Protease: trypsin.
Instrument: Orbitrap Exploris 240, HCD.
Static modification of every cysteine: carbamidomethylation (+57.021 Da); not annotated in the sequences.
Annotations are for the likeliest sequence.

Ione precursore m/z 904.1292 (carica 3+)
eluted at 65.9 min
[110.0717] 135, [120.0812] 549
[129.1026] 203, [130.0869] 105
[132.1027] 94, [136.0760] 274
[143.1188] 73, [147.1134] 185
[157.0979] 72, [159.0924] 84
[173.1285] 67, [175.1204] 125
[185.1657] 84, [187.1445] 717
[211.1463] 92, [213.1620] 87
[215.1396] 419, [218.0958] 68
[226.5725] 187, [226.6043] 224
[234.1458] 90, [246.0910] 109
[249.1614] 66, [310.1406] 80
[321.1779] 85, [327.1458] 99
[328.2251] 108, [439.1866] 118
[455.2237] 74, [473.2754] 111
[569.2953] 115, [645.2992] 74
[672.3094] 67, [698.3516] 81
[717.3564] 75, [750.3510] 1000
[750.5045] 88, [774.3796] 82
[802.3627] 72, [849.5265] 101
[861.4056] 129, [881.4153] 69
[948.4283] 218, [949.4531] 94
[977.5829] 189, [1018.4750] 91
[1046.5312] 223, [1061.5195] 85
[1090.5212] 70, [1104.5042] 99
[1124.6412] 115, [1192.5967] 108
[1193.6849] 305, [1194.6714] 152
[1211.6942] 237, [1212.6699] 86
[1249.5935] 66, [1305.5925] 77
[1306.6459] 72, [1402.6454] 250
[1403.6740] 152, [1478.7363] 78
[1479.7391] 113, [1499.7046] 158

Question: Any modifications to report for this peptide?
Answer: No, none to report.

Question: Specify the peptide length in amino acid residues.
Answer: Residue count: 24.

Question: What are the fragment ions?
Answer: {"H immonium": 110.0717, "F immonium": 120.0812, "y1-18": 129.1026, "y1-17": 130.0869, "Y immonium": 136.0760, "y1": 147.1134, "internal-LV-28": 185.1657, "a2": 187.1445, "internal-LV": 213.1620, "b2": 215.1396, "y2": 234.1458, "internal-PPD": 310.1406, "y3": 321.1779, "b3": 328.2251, "internal-PPDE": 439.1866, "y5": 569.2953, "y13^2": 750.3510, "b8": 849.5265, "y7": 861.4056, "y8": 948.4283, "b9": 977.5829, "y9": 1061.5195, "b10": 1124.6412, "b11-18": 1193.6849, "b11": 1211.6942, "y11": 1305.5925, "y12": 1402.6454, "y13": 1499.7046}

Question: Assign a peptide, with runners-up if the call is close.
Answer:
#1 TLLVLTHAQFSPPDELSYETFSSK - secure, 99%

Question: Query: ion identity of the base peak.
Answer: For m/z 750.3510, the assignment is y13^2: the last 13 residues (PPDELSYETFSSK), charge 2+.

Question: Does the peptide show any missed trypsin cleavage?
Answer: None present.

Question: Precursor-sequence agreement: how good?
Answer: Theory gives m/z 904.1252; the error is then +4.4 ppm.

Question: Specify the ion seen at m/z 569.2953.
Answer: Assignment for m/z 569.2953: y5, i.e. the last 5 residues (TFSSK), charge 1+.